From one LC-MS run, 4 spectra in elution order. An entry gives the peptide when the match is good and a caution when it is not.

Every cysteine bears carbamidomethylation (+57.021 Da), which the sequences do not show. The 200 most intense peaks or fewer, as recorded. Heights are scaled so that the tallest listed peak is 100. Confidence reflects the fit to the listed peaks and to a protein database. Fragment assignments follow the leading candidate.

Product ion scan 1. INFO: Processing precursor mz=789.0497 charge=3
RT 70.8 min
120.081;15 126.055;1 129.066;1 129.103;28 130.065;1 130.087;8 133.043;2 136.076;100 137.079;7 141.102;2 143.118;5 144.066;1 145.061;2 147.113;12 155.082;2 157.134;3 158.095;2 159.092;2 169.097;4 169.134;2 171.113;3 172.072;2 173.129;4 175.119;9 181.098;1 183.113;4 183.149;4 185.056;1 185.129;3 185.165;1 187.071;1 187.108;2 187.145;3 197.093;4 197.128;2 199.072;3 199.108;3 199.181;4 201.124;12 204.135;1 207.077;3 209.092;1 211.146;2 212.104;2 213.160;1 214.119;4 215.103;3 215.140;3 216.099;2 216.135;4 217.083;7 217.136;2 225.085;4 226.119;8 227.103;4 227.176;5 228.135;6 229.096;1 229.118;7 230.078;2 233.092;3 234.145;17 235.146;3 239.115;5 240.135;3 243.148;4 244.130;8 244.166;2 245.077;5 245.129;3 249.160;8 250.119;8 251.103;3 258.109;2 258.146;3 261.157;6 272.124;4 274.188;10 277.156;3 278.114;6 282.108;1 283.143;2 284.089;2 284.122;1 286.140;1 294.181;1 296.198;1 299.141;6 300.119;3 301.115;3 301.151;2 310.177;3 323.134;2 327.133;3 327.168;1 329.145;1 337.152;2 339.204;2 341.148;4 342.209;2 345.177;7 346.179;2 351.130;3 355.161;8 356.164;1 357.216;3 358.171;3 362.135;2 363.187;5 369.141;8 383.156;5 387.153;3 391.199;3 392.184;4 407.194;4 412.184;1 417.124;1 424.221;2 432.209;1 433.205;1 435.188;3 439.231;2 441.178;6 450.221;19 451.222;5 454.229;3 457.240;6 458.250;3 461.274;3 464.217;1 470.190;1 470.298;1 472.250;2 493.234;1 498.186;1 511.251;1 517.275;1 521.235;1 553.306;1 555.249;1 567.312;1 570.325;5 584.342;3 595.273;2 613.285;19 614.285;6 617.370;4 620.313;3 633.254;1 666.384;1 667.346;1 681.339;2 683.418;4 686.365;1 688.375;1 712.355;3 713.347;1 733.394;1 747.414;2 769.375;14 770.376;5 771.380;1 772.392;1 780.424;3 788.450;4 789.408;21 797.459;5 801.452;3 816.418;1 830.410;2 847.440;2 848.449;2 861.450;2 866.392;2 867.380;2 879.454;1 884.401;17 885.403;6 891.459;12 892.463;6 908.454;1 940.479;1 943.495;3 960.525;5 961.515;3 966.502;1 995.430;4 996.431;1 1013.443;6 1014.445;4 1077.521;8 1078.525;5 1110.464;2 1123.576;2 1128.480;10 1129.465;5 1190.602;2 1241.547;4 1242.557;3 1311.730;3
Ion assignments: 129.103 [y1-H2O], 130.087 [y1-NH3], 136.076 [Y immonium], 137.079 [Y immonium iso1], 147.113 [y1], 197.093 [b2-NH3], 199.072 [int(SE-H2O)], 199.181 [int(LI-CO)], 201.124 [int(DL-CO)], 214.119 [b2], 216.135 [y2-H2O], 217.083 [int(SE)], 227.176 [int(LI)], 228.135 [int(IN)], 229.118 [int(DL)], 233.092 [int(YS-H2O)], 234.145 [y2], 243.148 [int(NK)], 244.130 [int(KD)], 245.077 [int(DE)], 250.119 [int(NY-CO)], 251.103 [int(YS)], 272.124 [int(N[Deamidated]GV)], 277.156 [b5-NH3^2+], 278.114 [int(NY)], 299.141 [int(YY-CO)], 327.133 [int(YY)], 342.209 [b3], 345.177 [y3-H2O], 346.179 [y3-H2O iso1], 357.216 [int(KDL)], 358.171 [int(NKD)], 363.187 [y3], 391.199 [int(INY)], 392.184 [int(YLD)], 407.194 [int(GVYS)], 417.124 [int(DEN[Deamidated]G)], 432.209 [y4-H2O], 435.188 [int(N[Deamidated]GVY)], 439.231 [b4-H2O], 441.178 [int(NYY)], 450.221 [y4], 451.222 [y4 iso1], 457.240 [b4], 470.298 [int(KDLI)], 472.250 [b8-NH3^2+], 553.306 [b5-NH3], 555.249 [int(YYLD)], 570.325 [b5], 595.273 [y5-H2O], 613.285 [y5], 614.285 [y5 iso1], 666.384 [b6-NH3], 667.346 [b11-H2O^2+], 683.418 [b6], 712.355 [y6], 769.375 [y7], 770.376 [y7 iso1], 771.380 [y7 iso2], 780.424 [b7-NH3], 797.459 [b7], 866.392 [y8-H2O], 867.380 [y8-NH3], 884.401 [y8], 885.403 [y8 iso1], 943.495 [b8-NH3], 960.525 [b8], 995.430 [y9-H2O], 996.431 [y9-H2O iso1], 1013.443 [y9], 1014.445 [y9 iso1], 1110.464 [y10-H2O], 1123.576 [b9], 1128.480 [y10], 1241.547 [y11], 1242.557 [y11 iso1]
Candidates, best first:
* VNKDLINYYLDEN[Deamidated]GVYSESK selected as M+1 (confidence 90%)
Share of listed intensity explained: 58%
Protein's organism: Treponema denticola
Order not fixed by the main ion series: V1-N2

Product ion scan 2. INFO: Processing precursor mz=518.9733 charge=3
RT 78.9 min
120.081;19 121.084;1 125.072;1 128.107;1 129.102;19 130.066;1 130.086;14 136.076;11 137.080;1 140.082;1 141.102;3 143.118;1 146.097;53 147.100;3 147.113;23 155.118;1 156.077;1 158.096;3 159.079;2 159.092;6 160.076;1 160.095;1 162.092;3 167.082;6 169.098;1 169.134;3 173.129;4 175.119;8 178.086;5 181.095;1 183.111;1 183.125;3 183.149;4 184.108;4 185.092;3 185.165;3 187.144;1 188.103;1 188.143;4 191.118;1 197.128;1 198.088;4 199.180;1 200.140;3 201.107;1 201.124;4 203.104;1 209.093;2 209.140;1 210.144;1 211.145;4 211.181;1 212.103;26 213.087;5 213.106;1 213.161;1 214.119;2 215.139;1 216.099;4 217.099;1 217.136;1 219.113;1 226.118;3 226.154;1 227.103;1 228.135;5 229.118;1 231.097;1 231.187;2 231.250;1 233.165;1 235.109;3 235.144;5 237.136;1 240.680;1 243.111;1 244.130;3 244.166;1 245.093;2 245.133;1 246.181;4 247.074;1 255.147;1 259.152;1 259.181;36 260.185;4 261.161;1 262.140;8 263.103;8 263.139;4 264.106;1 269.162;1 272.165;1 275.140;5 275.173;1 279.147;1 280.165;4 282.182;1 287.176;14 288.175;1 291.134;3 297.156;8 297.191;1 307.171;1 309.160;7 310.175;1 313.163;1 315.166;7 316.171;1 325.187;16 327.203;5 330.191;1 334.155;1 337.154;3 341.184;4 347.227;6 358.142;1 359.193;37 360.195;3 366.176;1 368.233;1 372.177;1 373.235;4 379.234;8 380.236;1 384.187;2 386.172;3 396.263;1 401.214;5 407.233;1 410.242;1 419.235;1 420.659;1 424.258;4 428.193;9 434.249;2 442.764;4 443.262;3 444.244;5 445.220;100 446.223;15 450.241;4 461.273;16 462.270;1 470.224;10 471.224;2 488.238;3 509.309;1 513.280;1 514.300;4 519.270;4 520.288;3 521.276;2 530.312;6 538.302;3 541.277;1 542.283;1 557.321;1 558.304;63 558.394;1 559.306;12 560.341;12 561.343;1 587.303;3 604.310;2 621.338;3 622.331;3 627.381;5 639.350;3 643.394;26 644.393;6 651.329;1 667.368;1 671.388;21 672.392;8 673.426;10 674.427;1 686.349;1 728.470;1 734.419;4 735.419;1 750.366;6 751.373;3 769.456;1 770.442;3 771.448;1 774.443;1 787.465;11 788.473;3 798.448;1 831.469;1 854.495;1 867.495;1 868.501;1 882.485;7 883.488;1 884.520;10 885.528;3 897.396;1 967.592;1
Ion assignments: 120.081 [F immonium], 121.084 [F immonium iso1], 129.102 [y1-H2O], 130.086 [y1-NH3], 147.113 [y1], 173.129 [int(TV-CO)], 183.111 [int(TV-H2O)], 183.125 [b1], 183.149 [int(IP-CO)], 184.108 [int(PN-CO)], 185.165 [int(LV-CO)], 188.103 [int(NT-CO)], 198.088 [int(NT-H2O)], 200.140 [int(NL-CO)], 201.124 [int(TV)], 211.145 [int(IP)], 212.103 [int(PN)], 213.106 [int(PN) iso1], 213.161 [int(LV)], 214.119 [int(VN)], 216.099 [int(NT)], 228.135 [int(NL)], 229.118 [int(DL)], 235.109 [int(FD-CO)], 246.181 [y2], 263.103 [int(FD)], 264.106 [int(FD) iso1], 297.156 [int(VNT-H2O)], 313.163 [b2-NH3], 315.166 [int(VNT)], 316.171 [int(VNT) iso1], 325.187 [int(IPN)], 327.203 [int(NLV)], 330.191 [b2], 347.227 [y3], 424.258 [int(PNLV)], 428.193 [b3-NH3], 434.249 [y8-NH3^2+], 442.764 [y8^2+], 443.262 [y4-H2O], 444.244 [y4-NH3], 445.220 [b3], 446.223 [b3 iso1], 461.273 [y4], 530.312 [a4], 538.302 [int(PNLVN)], 541.277 [b4-NH3], 542.283 [b4-NH3 iso1], 558.304 [b4], 559.306 [b4 iso1], 560.341 [y5], 561.343 [y5 iso1], 639.350 [int(PNLVNT)], 643.394 [a5], 644.393 [a5 iso1], 671.388 [b5], 672.392 [b5 iso1], 673.426 [y6], 674.427 [y6 iso1], 769.456 [y7-H2O], 770.442 [y7-NH3], 771.448 [y7-NH3 iso1], 787.465 [y7], 788.473 [y7 iso1], 854.495 [a7], 867.495 [y8-NH3], 868.501 [y8-NH3 iso1], 882.485 [b7], 883.488 [b7 iso1], 884.520 [y8], 885.528 [y8 iso1]
Candidates, best first:
* [Delta:H(2)C(2)]-RFDLIPNLVNTVK (confidence 90%)
Share of listed intensity explained: 59%
Protein's organism: Treponema denticola
Order not fixed by the main ion series: none

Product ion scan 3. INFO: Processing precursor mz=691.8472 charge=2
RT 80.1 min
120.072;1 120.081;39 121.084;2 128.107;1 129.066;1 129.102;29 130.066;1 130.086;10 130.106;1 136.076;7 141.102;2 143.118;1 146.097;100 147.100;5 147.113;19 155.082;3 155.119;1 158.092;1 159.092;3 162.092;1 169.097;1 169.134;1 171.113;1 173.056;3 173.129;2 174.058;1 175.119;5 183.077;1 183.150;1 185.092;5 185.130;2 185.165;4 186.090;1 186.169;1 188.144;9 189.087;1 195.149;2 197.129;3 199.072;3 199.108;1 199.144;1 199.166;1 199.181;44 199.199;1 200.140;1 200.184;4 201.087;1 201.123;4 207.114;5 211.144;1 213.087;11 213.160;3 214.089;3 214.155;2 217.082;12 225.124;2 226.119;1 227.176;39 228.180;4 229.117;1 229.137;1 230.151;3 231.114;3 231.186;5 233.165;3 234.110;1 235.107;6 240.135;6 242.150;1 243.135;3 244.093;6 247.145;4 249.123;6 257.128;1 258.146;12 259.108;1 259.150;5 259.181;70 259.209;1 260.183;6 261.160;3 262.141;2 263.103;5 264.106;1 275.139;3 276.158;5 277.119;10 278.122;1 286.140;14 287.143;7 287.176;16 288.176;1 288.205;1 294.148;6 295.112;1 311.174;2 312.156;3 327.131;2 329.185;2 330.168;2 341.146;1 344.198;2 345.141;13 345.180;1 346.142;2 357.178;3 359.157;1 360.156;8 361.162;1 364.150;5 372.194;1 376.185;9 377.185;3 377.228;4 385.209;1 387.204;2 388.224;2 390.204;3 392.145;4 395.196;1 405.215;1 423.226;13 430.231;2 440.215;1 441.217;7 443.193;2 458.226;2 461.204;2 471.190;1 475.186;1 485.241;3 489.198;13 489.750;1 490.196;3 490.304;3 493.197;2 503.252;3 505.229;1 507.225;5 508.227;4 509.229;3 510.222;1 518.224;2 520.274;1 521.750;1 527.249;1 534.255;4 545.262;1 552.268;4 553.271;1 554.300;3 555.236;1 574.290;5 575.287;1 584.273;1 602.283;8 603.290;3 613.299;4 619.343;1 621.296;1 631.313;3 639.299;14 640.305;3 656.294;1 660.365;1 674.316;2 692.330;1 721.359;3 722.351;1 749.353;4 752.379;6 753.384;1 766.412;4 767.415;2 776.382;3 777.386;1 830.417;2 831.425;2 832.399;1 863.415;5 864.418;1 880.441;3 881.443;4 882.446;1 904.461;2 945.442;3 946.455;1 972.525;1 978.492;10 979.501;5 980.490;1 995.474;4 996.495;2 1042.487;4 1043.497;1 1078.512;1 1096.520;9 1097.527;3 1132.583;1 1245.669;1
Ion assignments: 120.081 [F immonium], 121.084 [F immonium iso1], 129.102 [y1-H2O], 130.086 [y1-NH3], 130.106 [y1-H2O iso1], 147.113 [y1], 258.146 [y2-H2O], 259.150 [y2-H2O iso1], 259.181 [a2], 260.183 [a2 iso1], 276.158 [y2], 287.176 [b2], 311.174 [int(QIS-H2O)], 312.156 [int(ISE-H2O)], 327.131 [int(TDQ-H2O)], 329.185 [int(QIS)], 330.168 [int(ISE)], 345.141 [int(TDQ)], 346.142 [int(FTD-H2O)], 357.178 [int(DQI)], 364.150 [int(FTD)], 388.224 [b3], 405.215 [y3-H2O], 423.226 [y3], 458.226 [int(TDQI)], 485.241 [b4-H2O], 493.197 [int(SEFE)], 503.252 [b4], 534.255 [y4-H2O], 552.268 [y4], 553.271 [y4 iso1], 613.299 [b5-H2O], 621.296 [y5-H2O], 631.313 [b5], 639.299 [y5], 640.305 [y5 iso1], 752.379 [y6], 753.384 [y6 iso1], 831.425 [b7], 863.415 [y7-NH3], 864.418 [y7-NH3 iso1], 880.441 [y7], 995.474 [y8], 1078.512 [y9-H2O], 1096.520 [y9], 1097.527 [y9 iso1]
Candidates, best first:
* [Delta:H(2)C(2)]-IFTDQISEFEK (confidence 90%)
Share of listed intensity explained: 36%
Protein's organism: Treponema denticola
Order not fixed by the main ion series: I1-F2

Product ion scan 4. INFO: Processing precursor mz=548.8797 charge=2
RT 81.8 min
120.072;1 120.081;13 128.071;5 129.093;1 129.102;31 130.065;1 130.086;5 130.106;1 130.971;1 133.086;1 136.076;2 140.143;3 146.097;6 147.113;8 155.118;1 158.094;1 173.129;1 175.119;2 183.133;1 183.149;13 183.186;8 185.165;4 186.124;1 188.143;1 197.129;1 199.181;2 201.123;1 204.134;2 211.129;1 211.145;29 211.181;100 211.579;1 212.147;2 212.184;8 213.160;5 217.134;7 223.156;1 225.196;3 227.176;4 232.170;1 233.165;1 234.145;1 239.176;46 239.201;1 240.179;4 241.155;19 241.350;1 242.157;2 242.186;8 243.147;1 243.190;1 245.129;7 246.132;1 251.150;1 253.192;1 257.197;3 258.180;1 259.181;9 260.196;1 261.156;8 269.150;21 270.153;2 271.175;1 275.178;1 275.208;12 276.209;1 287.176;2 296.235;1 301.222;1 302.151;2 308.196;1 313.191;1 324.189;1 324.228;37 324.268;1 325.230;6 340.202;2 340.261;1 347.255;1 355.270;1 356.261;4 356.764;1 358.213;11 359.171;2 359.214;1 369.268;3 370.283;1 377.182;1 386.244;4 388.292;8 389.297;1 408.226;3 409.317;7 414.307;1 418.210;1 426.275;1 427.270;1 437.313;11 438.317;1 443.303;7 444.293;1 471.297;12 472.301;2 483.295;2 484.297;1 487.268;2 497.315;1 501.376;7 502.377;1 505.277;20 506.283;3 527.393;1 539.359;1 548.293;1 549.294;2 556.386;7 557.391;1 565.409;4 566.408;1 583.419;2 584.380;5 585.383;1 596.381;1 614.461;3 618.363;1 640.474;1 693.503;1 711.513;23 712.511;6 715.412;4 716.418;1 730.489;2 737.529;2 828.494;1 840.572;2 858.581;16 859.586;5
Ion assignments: 120.081 [F immonium], 129.102 [y1-H2O], 130.086 [y1-NH3], 130.106 [y1-H2O iso1], 147.113 [y1], 183.149 [int(PL-CO)], 199.181 [int(LL-CO)], 211.145 [int(PL)], 211.181 [a2], 212.147 [int(PL) iso1], 212.184 [a2 iso1], 217.134 [int(FP-CO)], 227.176 [int(LL)], 239.176 [b2], 240.179 [b2 iso1], 242.186 [int(LK)], 243.190 [int(LK) iso1], 245.129 [int(FP)], 246.132 [int(FP) iso1], 257.197 [y2-H2O], 258.180 [y2-NH3], 275.208 [y2], 276.209 [y2 iso1], 324.228 [int(PLL)], 325.230 [int(PLL) iso1], 340.261 [int(LLL)], 355.270 [int(LLK)], 356.261 [y6^2+], 356.764 [y6^2+ iso1], 358.213 [int(LFP)], 359.214 [int(LFP) iso1], 370.283 [y3-H2O], 386.244 [b3], 388.292 [y3], 389.297 [y3 iso1], 437.313 [int(PLLL)], 438.317 [int(PLLL) iso1], 471.297 [int(LFPL)], 472.301 [int(LFPL) iso1], 483.295 [b4], 484.297 [b4 iso1], 501.376 [y4], 502.377 [y4 iso1], 565.409 [int(PLLLK)], 566.408 [int(PLLLK) iso1], 596.381 [b5], 614.461 [y5], 711.513 [y6], 712.511 [y6 iso1], 858.581 [y7], 859.586 [y7 iso1]
Candidates, best first:
* [Delta:H(2)C(2)]-VLFPLLLKK (confidence 80%)

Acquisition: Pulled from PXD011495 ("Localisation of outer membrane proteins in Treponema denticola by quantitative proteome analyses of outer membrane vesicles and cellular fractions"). The material is from Treponema denticola ATCC 35405. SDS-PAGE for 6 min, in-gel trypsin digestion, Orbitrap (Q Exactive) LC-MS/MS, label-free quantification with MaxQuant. Recorded for this sample: strain: ATCC 35405. Digest: trypsin. Acquisition: HCD on Q Exactive.